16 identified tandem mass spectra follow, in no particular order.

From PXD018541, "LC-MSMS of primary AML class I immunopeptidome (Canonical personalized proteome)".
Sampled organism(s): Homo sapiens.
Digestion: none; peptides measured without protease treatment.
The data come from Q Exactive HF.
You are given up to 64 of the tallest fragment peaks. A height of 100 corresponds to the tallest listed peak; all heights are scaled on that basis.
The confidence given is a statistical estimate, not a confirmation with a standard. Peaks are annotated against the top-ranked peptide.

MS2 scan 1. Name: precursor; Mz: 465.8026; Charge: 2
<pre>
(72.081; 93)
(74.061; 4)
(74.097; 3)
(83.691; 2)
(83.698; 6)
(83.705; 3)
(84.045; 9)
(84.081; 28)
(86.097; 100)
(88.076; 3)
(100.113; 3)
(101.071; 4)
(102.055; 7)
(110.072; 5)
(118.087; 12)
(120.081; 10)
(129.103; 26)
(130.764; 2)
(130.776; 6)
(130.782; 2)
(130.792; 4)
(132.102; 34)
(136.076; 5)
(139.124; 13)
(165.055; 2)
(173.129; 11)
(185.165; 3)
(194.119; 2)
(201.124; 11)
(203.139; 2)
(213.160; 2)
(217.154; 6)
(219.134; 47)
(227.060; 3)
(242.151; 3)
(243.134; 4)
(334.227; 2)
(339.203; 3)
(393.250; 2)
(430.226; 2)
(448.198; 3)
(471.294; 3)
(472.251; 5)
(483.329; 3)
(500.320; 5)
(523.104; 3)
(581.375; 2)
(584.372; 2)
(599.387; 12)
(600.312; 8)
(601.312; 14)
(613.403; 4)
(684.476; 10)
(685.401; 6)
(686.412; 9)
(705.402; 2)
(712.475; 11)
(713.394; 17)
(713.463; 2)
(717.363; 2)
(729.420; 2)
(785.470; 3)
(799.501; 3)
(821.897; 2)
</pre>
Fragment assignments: 72.081: immonium V, 74.061: immonium T, 84.081: immonium K-NH3, 86.097: immonium L/I, 132.102: y1+, 185.165: int. VI-CO, 201.124: y2-H2O+, 213.160: int. VI, 219.134: y2+, 242.151: b5-NH3++, 500.320: b5+, 581.375: b6-H2O+, 599.387: b6+, 684.476: a7+, 712.475: b7+, 785.470: y8-NH3+, 799.501: b8+
Top candidate: KTKAAVISL
ID confidence: high

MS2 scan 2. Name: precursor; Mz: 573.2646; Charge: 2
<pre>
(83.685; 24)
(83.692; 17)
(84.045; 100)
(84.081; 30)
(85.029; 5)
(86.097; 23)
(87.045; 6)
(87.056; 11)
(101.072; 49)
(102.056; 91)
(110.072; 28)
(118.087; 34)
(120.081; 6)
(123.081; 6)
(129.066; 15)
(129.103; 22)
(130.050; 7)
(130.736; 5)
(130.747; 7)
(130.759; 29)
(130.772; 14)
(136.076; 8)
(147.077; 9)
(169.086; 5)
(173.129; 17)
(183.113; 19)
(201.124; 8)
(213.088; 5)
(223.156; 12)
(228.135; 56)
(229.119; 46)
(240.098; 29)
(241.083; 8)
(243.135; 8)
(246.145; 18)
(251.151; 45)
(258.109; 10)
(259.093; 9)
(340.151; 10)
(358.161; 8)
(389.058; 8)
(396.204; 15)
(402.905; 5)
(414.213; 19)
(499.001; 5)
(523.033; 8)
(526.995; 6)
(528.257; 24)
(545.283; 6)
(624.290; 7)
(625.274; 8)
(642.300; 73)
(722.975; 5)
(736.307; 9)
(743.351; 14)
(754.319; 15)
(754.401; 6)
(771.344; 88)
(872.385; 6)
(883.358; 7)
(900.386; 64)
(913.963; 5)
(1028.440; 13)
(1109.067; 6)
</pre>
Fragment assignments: 84.045: immonium E-H2O, 86.097: immonium L/I, 87.056: immonium N, 101.072: immonium Q, 102.056: immonium E, 110.072: immonium H, 118.087: y1+, 136.076: immonium Y, 223.156: a2+, 228.135: y2-H2O+, 229.119: y2-NH3+, 240.098: int. EQ-H2O, 241.083: int. EE-H2O, 246.145: y2+, 251.151: b2+, 258.109: int. EQ, 259.093: int. EE, 358.161: y3-NH3+, 396.204: b3-H2O+, 414.213: b3+, 528.257: b4+, 624.290: b5-H2O+, 625.274: b5-NH3+, 642.300: b5+, 743.351: a6+, 754.319: b6-NH3+, 771.344: b6+, 872.385: a7+, 883.358: b7-NH3+, 900.386: b7+, 1028.440: b8+
Top candidate: HLYNNEEQV
ID confidence: high

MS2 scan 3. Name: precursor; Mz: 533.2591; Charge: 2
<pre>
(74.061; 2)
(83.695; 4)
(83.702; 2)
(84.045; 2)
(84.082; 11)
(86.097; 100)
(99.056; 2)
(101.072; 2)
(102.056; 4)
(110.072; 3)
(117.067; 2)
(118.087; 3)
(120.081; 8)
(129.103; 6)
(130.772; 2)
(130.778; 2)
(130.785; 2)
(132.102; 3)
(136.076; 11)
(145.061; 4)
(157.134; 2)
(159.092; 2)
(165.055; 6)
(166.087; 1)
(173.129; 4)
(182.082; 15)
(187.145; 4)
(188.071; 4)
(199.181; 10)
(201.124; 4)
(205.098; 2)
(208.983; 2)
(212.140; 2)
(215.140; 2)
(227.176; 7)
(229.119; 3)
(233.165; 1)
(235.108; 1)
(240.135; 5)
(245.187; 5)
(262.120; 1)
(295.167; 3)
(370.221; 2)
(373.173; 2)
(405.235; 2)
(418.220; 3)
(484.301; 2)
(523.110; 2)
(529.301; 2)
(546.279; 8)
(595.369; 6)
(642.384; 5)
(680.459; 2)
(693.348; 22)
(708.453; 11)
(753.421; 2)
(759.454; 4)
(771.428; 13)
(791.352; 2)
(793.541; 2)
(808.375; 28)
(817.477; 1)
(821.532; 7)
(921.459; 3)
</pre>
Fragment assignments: 84.045: immonium Q-NH3, 86.097: immonium L/I, 101.072: immonium Q, 117.067: a2+, 120.081: immonium F, 145.061: b2+, 159.092: immonium W, 173.129: int. SL-CO, 201.124: int. SL, 205.098: y1+, 229.119: int. LD, 240.135: b3-H2O+, 262.120: y2+, 373.173: b4+, 418.220: y3+, 546.279: y4+, 693.348: y5+, 791.352: y6-NH3+, 808.375: y6+, 921.459: y7+
Top candidate: GSLDFQRGW
ID confidence: high

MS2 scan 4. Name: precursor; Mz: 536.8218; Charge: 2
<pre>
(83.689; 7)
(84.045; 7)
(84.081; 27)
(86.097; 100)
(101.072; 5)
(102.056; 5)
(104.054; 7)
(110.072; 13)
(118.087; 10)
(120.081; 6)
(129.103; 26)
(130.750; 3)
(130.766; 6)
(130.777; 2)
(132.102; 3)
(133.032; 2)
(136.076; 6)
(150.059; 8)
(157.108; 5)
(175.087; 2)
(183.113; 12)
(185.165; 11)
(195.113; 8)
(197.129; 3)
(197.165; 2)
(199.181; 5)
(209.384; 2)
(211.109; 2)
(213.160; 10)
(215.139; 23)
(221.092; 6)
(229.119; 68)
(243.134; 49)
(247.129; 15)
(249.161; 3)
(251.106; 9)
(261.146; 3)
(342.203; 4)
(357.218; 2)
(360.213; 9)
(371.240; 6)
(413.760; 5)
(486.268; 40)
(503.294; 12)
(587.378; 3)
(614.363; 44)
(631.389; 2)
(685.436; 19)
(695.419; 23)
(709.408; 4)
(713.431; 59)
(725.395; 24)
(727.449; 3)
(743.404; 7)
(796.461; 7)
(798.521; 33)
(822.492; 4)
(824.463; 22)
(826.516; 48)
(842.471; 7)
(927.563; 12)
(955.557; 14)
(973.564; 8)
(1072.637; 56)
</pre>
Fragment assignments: 84.045: immonium E-H2O, 84.081: immonium K-NH3, 86.097: immonium L/I, 102.056: immonium E, 118.087: y1+, 185.165: int. VL-CO, 197.129: int. TL-H2O, 213.160: int. VL, 215.139: int. TL, 229.119: y2-H2O+, 243.134: int. LE, 247.129: y2+, 342.203: y3-H2O+, 357.218: b6++, 360.213: y3+, 371.240: b3+, 413.760: b7++, 486.268: b4+, 587.378: y5+, 614.363: b5+, 685.436: a6+, 695.419: b6-H2O+, 713.431: b6+, 798.521: a7+, 826.516: b7+, 927.563: a8+, 955.557: b8+, 1072.637: precursor+
Top candidate: RTLDKVLEV
ID confidence: high

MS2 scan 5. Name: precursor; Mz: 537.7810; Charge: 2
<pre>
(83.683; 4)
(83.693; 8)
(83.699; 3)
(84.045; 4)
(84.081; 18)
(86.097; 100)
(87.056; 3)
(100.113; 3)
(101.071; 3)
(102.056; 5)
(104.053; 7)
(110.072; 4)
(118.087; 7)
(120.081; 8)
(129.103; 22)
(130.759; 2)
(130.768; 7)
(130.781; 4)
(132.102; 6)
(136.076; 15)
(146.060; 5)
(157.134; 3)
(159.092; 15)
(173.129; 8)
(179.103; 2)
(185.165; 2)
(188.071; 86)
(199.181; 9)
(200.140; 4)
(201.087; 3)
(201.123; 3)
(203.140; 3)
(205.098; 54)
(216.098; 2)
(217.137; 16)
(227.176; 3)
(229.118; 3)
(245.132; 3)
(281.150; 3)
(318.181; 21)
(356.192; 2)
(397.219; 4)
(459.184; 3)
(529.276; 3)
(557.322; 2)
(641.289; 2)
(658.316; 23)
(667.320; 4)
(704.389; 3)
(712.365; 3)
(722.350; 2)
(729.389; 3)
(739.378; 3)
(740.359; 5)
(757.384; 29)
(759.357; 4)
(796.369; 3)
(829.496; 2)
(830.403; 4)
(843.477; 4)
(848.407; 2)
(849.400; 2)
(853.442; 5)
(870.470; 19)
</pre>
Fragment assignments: 84.045: immonium E-H2O, 84.081: immonium K-NH3, 86.097: immonium L/I, 87.056: immonium N, 102.056: immonium E, 159.092: immonium W, 200.140: b2+, 201.123: int. EV-CO, 205.098: y1+, 216.098: int. NT, 229.118: int. EV, 318.181: y2+, 397.219: b4-H2O+, 459.184: int. NTNE, 529.276: b5+, 641.289: b6-NH3+, 658.316: b6+, 729.389: a7+, 739.378: b7-H2O+, 740.359: b7-NH3+, 757.384: b7+, 853.442: b8-NH3+, 870.470: b8+
Top candidate: KANTNEVLW
ID confidence: high

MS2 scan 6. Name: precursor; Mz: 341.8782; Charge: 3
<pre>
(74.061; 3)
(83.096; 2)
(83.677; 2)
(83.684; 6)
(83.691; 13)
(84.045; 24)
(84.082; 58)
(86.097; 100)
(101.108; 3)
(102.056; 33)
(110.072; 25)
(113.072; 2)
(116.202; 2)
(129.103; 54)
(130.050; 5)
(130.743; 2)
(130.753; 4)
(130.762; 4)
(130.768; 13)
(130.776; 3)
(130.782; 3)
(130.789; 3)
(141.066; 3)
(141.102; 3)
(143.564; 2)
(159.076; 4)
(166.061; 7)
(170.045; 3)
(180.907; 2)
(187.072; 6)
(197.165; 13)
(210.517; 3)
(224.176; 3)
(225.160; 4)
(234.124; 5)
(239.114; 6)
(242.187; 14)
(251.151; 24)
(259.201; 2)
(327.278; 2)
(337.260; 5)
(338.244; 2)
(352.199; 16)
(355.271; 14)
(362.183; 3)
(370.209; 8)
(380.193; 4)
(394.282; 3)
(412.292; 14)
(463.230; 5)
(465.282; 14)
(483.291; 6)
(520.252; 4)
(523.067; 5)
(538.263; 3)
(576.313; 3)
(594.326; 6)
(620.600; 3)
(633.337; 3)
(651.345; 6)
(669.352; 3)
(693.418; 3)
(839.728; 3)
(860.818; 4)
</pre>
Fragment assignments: 74.061: immonium T, 84.045: immonium E-H2O, 84.082: immonium K-NH3, 86.097: immonium L/I, 101.108: a1+, 102.056: immonium E, 110.072: immonium H, 159.076: int. GE-CO, 187.072: int. GE, 224.176: b2-H2O+, 225.160: b2-NH3+, 239.114: int. HT, 242.187: b2+, 251.151: int. LH, 327.278: a3+, 337.260: b3-H2O+, 338.244: b3-NH3+, 352.199: y3-H2O+, 355.271: b3+, 362.183: int. ELH-H2O, 370.209: y3+, 380.193: int. ELH, 394.282: b4-H2O+, 412.292: b4+, 465.282: y4-H2O+, 483.291: y4+, 594.326: y5-H2O+, 651.345: y6-H2O+, 669.352: y6+
Top candidate: KLLGELHTL
ID confidence: high

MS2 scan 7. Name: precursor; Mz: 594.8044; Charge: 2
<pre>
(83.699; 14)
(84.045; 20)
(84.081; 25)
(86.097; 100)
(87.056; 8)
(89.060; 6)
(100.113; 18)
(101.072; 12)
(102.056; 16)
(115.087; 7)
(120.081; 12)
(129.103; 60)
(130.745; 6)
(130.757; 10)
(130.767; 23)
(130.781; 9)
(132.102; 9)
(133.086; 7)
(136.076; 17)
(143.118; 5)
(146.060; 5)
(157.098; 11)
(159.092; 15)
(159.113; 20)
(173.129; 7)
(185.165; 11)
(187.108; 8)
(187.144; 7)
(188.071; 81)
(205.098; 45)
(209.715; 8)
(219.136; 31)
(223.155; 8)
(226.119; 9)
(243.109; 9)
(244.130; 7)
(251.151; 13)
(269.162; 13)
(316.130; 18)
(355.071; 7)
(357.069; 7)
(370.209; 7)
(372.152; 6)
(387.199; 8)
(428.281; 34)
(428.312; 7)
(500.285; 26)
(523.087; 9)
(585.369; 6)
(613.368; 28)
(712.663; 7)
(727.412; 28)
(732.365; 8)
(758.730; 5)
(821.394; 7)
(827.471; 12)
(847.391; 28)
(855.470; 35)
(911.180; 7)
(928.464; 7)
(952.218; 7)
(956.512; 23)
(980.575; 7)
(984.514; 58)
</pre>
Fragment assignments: 84.045: immonium E-H2O, 86.097: immonium L/I, 87.056: immonium N, 101.072: immonium Q, 102.056: immonium E, 159.092: immonium W, 205.098: y1+, 316.130: y2-H2O+, 372.152: int. NQE, 387.199: b3+, 500.285: b4+, 613.368: b5+, 727.412: b6+, 827.471: a7+, 855.470: b7+, 984.514: b8+
Top candidate: RTEILNQEW
ID confidence: high

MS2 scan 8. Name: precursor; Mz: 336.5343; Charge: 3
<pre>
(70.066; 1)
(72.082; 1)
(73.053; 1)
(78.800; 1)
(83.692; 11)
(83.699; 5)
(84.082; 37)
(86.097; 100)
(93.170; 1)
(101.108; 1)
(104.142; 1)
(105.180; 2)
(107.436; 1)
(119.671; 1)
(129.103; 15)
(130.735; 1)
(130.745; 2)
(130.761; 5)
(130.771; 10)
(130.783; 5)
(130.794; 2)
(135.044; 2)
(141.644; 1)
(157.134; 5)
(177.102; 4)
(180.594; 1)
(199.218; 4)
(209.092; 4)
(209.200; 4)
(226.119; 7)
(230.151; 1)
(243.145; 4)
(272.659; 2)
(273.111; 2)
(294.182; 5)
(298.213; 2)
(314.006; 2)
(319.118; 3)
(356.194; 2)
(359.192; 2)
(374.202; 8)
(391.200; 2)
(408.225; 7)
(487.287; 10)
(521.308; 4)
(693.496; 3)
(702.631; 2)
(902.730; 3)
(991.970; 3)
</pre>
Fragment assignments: 84.082: immonium K-NH3, 86.097: immonium L/I, 101.108: a1+, 230.151: b2+, 243.145: int. NK, 294.182: y2+, 356.194: b4-H2O+, 359.192: int. TSGI, 374.202: b4+, 391.200: y3-NH3+, 408.225: y3+, 487.287: b5+, 521.308: y4+
Top candidate: KTSGIINKF
ID confidence: high

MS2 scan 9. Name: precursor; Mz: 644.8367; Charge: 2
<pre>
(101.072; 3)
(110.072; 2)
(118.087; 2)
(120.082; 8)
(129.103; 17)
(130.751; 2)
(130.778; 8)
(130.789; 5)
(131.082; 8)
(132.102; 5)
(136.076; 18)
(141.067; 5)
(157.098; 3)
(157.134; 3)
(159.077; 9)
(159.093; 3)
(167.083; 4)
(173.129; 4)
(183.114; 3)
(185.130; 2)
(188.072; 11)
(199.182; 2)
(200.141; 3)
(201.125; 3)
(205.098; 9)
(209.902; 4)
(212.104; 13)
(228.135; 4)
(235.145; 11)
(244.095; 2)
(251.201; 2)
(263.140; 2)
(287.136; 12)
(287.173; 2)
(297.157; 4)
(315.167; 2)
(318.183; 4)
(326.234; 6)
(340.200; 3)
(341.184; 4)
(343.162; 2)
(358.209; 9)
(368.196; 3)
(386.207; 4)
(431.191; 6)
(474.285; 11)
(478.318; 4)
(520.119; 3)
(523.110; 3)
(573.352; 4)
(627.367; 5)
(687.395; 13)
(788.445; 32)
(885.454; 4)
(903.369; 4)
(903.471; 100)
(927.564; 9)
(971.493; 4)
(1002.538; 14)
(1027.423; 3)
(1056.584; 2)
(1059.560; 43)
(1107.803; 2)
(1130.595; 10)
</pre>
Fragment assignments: 129.103: int. GV-CO, 131.082: a2+, 141.067: b2-H2O+, 157.098: int. GV, 159.077: b2+, 159.093: immonium W, 205.098: y1+, 212.104: b3-H2O+, 228.135: int. AGV, 287.136: b4+, 297.157: int. TNV-H2O, 315.167: int. TNV, 318.183: y2+, 343.162: int. AGVD, 358.209: a5+, 368.196: b5-H2O+, 386.207: b5+, 474.285: y3+, 573.352: y4+, 687.395: y5+, 788.445: y6+, 885.454: y7-H2O+, 903.471: y7+, 971.493: b10+, 1002.538: y8+, 1059.560: y9+, 1130.595: y10+
Top candidate: ASAGVDTNVRIW
ID confidence: high

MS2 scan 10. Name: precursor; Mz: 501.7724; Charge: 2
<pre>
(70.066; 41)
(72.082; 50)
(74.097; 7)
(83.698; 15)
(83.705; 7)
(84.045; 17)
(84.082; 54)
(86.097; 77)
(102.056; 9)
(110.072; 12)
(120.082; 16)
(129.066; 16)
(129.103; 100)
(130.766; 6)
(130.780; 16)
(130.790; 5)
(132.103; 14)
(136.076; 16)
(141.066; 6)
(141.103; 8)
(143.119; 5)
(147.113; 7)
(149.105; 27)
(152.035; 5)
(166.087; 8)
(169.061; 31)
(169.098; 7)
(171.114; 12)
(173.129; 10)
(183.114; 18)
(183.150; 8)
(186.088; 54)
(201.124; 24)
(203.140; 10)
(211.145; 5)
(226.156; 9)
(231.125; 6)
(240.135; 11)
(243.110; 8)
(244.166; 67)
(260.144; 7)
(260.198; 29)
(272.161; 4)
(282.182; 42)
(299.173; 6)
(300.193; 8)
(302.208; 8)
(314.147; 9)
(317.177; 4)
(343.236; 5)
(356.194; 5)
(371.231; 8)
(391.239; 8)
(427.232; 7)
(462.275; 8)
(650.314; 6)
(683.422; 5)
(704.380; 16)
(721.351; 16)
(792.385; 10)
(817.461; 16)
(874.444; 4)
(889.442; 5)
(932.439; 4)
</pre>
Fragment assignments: 84.045: immonium Q-NH3, 84.082: immonium K-NH3, 86.097: immonium L/I, 132.103: y1+, 169.061: b2-NH3+, 186.088: b2+, 260.198: y2+, 299.173: b3+, 314.147: int. NQA, 356.194: int. QLN, 391.239: y3+, 427.232: int. LNQA, 462.275: y4+, 704.380: y6+, 817.461: y7+
Top candidate: GQLNQAMKI
ID confidence: high

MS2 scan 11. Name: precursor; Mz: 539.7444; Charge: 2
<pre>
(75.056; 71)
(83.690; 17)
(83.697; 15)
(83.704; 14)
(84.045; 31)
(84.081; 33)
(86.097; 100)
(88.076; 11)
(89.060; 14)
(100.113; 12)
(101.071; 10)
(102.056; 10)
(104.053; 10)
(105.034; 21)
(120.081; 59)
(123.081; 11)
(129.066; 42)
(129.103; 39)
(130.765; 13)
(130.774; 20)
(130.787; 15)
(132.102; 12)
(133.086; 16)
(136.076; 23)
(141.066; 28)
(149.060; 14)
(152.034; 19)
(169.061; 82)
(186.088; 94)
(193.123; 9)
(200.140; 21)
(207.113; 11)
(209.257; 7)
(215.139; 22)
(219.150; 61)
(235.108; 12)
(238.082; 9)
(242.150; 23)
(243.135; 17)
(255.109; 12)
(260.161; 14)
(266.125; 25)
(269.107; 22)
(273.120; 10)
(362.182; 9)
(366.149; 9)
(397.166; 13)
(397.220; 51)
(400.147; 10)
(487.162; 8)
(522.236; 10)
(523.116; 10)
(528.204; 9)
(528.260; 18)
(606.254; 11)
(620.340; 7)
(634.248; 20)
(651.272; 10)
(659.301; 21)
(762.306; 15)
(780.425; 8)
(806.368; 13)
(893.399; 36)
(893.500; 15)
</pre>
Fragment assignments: 84.045: immonium Q-NH3, 86.097: immonium L/I, 101.071: immonium Q, 104.053: immonium M, 120.081: immonium F, 132.102: y1+, 169.061: b2-NH3+, 186.088: b2+, 242.150: y2-H2O+, 243.135: y2-NH3+, 255.109: b3-H2O+, 260.161: y2+, 273.120: b3+, 366.149: int. SFM, 397.166: int. MHQ, 397.220: y3+, 400.147: int. MMH, 528.204: int. MMHQ, 528.260: y4+, 659.301: y5+, 806.368: y6+, 893.399: y7+
Top candidate: GQSFMMHQI
ID confidence: high

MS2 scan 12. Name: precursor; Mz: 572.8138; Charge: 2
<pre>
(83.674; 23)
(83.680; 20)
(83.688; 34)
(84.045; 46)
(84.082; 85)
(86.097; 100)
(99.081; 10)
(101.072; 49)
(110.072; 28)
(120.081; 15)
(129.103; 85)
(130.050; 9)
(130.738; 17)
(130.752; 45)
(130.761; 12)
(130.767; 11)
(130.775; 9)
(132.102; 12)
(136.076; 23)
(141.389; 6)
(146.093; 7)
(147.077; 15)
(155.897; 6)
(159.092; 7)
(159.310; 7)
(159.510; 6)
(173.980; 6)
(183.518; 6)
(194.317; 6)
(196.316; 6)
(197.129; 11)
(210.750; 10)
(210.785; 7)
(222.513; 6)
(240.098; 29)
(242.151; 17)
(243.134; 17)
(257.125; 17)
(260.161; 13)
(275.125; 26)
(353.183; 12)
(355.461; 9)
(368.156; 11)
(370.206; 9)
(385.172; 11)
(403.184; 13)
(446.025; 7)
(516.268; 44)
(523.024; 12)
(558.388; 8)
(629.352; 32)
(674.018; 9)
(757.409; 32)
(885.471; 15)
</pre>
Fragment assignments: 84.045: immonium Q-NH3, 86.097: immonium L/I, 101.072: immonium Q, 110.072: immonium H, 132.102: y1+, 242.151: y2-H2O+, 243.134: y2-NH3+, 260.161: y2+, 275.125: b2+, 370.206: b6-H2O++, 385.172: b3-H2O+, 403.184: b3+, 516.268: b4+, 629.352: b5+, 757.409: b6+, 885.471: b7+
Top candidate: HHQILQQQI
ID confidence: high

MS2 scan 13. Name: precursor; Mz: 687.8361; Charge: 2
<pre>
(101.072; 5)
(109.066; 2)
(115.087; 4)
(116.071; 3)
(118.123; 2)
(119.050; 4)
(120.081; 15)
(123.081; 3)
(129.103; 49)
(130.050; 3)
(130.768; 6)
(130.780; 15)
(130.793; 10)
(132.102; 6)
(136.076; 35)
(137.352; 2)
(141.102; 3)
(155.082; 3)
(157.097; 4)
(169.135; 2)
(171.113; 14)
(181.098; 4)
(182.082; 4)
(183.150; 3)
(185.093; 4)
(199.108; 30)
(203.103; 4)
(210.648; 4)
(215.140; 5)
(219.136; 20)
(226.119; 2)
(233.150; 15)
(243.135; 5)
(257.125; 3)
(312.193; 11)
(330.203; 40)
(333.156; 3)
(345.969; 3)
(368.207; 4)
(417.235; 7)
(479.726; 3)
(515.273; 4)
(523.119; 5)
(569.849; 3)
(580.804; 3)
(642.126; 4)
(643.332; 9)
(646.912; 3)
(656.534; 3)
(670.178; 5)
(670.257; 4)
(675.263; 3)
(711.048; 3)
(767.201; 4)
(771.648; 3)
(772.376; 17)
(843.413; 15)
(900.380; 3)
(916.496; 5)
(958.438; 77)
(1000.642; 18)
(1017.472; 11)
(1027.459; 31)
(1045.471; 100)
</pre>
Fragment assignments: 101.072: immonium Q, 120.081: immonium F, 132.102: y1+, 157.097: int. SP-CO, 171.113: int. PT-CO, 181.098: int. PT-H2O, 185.093: int. SP, 199.108: int. PT, 215.140: y2-H2O+, 233.150: y2+, 312.193: y3-H2O+, 330.203: y3+, 368.207: b3+, 417.235: y4+, 479.726: b8++, 515.273: b4+, 643.332: b5+, 772.376: b6+, 843.413: b7+, 958.438: b8+, 1017.472: a9+, 1027.459: b9-H2O+, 1045.471: b9+
Top candidate: NPRFQEADSPTL
ID confidence: high

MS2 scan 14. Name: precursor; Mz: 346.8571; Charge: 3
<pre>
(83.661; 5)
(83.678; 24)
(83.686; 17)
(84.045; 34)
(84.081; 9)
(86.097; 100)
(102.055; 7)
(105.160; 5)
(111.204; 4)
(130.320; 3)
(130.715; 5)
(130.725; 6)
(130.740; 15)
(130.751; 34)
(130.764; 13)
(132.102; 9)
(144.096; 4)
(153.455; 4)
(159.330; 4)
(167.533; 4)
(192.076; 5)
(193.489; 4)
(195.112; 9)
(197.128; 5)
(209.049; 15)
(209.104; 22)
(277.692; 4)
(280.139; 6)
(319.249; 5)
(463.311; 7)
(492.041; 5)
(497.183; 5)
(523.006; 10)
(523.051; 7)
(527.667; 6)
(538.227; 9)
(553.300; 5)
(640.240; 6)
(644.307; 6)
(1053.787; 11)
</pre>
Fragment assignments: 84.045: immonium E-H2O, 84.081: immonium K-NH3, 86.097: immonium L/I, 102.055: immonium E, 132.102: y1+, 209.104: b2+, 280.139: b3+, 538.227: b5+
Top candidate: AHAEEKLQL
ID confidence: fairly high

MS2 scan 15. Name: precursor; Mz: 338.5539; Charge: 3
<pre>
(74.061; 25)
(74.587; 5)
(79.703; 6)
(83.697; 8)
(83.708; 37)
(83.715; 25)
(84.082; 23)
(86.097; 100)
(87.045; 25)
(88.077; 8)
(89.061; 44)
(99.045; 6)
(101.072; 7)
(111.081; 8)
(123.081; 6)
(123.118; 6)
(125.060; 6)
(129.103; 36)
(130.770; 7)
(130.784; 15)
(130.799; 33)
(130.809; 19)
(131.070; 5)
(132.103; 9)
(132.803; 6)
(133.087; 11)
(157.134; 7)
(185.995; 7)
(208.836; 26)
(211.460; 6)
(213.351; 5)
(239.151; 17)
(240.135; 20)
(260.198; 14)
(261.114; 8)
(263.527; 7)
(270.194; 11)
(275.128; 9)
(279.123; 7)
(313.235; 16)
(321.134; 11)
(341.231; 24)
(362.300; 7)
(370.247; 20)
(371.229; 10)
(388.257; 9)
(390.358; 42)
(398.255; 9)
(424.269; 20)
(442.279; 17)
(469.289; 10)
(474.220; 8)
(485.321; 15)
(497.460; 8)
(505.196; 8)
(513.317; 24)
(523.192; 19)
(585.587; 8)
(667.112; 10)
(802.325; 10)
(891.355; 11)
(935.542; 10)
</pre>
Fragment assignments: 74.061: immonium T, 84.082: immonium K-NH3, 86.097: immonium L/I, 101.072: immonium Q, 132.103: y1+, 260.198: y2+, 270.194: b2+, 313.235: a3+, 341.231: b3+, 370.247: y3-H2O+, 371.229: y3-NH3+, 388.257: y3+, 424.269: b4-H2O+, 442.279: b4+, 485.321: a5+, 513.317: b5+
Top candidate: RLATALQKL
ID confidence: high

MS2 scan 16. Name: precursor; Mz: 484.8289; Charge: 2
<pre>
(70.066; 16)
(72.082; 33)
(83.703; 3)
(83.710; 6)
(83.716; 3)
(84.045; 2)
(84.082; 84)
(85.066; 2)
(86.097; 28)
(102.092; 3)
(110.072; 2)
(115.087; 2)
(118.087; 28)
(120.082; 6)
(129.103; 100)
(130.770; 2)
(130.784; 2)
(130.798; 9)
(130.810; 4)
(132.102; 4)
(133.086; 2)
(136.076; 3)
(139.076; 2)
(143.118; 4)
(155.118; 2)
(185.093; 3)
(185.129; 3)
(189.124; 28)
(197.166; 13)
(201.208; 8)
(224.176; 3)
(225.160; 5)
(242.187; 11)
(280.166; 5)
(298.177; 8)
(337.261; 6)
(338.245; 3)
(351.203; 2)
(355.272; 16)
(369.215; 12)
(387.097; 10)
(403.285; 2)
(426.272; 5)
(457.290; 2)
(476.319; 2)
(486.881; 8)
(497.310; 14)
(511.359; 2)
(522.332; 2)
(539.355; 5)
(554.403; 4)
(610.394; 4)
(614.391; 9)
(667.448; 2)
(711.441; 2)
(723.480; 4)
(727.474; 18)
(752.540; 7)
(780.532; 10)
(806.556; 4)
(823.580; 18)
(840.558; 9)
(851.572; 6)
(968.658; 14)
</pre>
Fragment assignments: 70.066: immonium P, 72.082: immonium V, 84.082: immonium K-NH3, 86.097: immonium L/I, 118.087: y1+, 189.124: y2+, 224.176: b2-H2O+, 225.160: b2-NH3+, 242.187: b2+, 280.166: int. PSL-H2O, 298.177: int. PSL, 337.261: b3-H2O+, 338.245: b3-NH3+, 355.272: b3+, 369.215: int. PSLA, 426.272: int. LKPS, 476.319: precursor-NH3++, 614.391: y6+, 667.448: b6+, 727.474: y7+, 752.540: a7+, 780.532: b7+, 823.580: a8+, 840.558: y8+, 851.572: b8+, 968.658: precursor+
Top candidate: KLLKPSLAV
ID confidence: high